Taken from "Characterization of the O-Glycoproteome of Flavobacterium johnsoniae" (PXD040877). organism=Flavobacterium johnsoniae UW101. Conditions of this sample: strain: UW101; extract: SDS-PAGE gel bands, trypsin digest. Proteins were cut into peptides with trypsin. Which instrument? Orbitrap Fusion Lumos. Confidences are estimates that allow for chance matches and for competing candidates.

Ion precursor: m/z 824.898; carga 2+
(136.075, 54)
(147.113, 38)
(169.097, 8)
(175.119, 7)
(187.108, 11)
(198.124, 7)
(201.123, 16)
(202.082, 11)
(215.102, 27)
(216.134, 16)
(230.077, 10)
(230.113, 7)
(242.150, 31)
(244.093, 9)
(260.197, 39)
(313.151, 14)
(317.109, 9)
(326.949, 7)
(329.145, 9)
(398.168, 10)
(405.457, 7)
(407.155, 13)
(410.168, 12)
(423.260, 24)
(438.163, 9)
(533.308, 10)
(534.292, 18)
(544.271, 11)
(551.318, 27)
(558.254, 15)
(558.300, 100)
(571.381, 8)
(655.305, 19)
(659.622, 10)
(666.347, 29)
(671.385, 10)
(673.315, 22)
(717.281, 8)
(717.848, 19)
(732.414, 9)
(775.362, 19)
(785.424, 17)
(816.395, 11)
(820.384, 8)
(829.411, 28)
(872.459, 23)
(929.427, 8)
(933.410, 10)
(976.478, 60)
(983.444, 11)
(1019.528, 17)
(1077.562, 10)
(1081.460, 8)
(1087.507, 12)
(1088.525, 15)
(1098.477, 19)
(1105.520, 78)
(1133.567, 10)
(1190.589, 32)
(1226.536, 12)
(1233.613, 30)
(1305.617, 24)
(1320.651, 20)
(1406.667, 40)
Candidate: VDNSKEFYDQYLK (0.99)
Explained intensity: 60% | Backbone bonds with an ion: 12 of 12 | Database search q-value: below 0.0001 | Protein: Uncharacterized protein (Fjoh_0601, A5FMD1) | Taxon: Flavobacterium johnsoniae | Order not fixed by the main ion series: none
Fragment matches: 136.08 = imm. Y, 147.11 = y1, 187.11 = a2, 198.12 = SK-18 internal, 202.08 = NS internal, 215.10 = b2, 216.13 = SK internal, 230.08 = DN internal, 244.09 = DQ internal, 260.20 = y2, 317.11 = DNS internal, 329.15 = b3, 398.17 = b4-18, 407.16 = YDQ internal, 423.26 = y3, 533.31 = y4-18, 534.29 = y4-17, 544.27 = b5, 551.32 = y4, 655.31 = b6-18, 666.35 = y5, 673.32 = b6, 717.85 = y11^2, 775.36 = y12^2, 820.38 = b7, 829.41 = y6, 976.48 = y7, 983.44 = b8, 1087.51 = y8-18, 1098.48 = b9, 1105.52 = y8, 1226.54 = b10, 1233.61 = y9, 1320.65 = y10